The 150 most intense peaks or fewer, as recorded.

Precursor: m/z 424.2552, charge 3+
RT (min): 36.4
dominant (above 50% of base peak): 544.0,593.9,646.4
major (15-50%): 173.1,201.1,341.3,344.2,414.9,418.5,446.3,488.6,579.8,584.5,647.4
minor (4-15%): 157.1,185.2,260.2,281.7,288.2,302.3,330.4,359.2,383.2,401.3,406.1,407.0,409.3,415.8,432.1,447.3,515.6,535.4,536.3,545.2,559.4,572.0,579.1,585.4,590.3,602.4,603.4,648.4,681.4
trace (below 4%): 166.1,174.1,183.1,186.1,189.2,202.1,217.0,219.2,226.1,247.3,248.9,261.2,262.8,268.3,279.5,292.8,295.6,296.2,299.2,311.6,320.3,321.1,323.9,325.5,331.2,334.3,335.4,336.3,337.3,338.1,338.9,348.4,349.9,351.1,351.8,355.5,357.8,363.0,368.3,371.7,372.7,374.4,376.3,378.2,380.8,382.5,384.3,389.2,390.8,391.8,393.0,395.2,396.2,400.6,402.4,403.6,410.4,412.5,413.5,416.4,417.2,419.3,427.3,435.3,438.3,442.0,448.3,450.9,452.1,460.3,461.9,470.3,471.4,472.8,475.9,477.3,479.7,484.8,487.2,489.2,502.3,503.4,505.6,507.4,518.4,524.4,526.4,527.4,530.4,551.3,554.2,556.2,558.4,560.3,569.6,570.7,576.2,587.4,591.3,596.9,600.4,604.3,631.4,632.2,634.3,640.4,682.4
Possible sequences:
1. AINKYPPINLK: 0.99
Mods: none; Molecular formula: C60H99N15O15; Matched intensity: 25%; Cleavages seen: 4 of 10; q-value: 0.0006; Species: Homo sapiens
Interpreted peaks: 185.2 b2, 260.2 y2, 341.3 y6^2+, 344.2 b6^2+, 418.5 p-H2O^3+, 544.0 y9^2+, 584.5 y5, 585.4 y5 iso1, 590.3 b5, 591.3 b5 iso1, 681.4 y6, 682.4 y6 iso1

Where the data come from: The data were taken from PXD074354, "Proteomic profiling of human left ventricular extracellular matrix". Source species: Homo sapiens. Sample details: material: decellularized left ventricular extracellular matrix (pooled). Digested with trypsin. Run on LTQ Orbitrap, fragmented with CID. Fragments were measured at unit resolution, so match them within 0.5 m/z.